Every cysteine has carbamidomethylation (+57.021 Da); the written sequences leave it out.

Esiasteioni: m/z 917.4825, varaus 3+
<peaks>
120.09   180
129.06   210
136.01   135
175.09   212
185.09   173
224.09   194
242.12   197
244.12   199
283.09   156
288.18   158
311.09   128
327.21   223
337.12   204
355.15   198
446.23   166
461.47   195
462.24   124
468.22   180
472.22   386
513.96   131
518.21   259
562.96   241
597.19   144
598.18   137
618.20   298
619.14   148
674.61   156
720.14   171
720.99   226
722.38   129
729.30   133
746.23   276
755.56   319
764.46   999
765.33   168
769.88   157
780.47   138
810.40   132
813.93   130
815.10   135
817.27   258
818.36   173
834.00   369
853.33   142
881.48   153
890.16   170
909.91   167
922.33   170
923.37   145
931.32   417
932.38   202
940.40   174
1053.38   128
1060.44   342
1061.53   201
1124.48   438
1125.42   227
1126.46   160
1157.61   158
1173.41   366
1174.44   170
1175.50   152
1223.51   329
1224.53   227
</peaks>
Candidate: DKPNPSTLSIAVPGSILENAQSNELR
Conf.: high
Lower-ranked matches: none
Chemical formula: C117H196N34O42 | Monoisotopic mass: 2749.4246 Da | Error: +0.4 ppm | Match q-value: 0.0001 | Measured neutral mass: 2749.426 Da
Fragment matches: 175.09 y1 | 244.12 b2 | 288.18 y2 | 562.96 b11++ | 618.20 y5 | 619.14 y5 isotope | 746.23 y6 | 764.46 y14++ | 780.47 b16-H2O++ | 813.93 y15++ | 817.27 y7 | 818.36 y7 isotope | 853.33 b8 | 922.33 b9-H2O | 931.32 y8 | 932.38 y8 isotope | 940.40 b9 | 1053.38 b10 | 1060.44 y9 | 1061.53 y9 isotope | 1124.48 b11 | 1125.42 b11 isotope | 1173.41 y10 | 1174.44 y10 isotope | 1223.51 b12 | 1224.53 b12 isotope

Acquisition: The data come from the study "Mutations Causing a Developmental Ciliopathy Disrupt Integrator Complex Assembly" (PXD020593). Species in the dataset: Drosophila melanogaster and Homo sapiens. Recorded for this sample: strain: S2. Peptides were generated by digestion with trypsin. Data acquired on Orbitrap Fusion. Fragment tolerance: 0.5 m/z.